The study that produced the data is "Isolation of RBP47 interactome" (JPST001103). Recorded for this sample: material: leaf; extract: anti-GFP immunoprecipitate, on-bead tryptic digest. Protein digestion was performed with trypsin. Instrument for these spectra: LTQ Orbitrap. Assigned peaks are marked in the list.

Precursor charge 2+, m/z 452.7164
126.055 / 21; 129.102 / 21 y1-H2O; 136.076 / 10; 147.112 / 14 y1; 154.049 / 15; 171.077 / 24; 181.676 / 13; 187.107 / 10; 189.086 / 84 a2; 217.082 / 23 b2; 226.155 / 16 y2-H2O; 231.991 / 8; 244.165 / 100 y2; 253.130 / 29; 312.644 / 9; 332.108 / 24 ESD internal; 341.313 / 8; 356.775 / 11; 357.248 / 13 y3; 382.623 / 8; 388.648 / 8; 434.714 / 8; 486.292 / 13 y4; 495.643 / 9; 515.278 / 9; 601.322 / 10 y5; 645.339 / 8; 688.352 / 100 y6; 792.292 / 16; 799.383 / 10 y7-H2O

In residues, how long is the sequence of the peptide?
A total of 8 residues.

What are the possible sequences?
SESDELPK, probability 99%

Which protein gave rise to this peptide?
Phototropin-1 (PHOT1, O48963), residues 362 to 369; the same sequence is also encoded elsewhere (other genes: 3).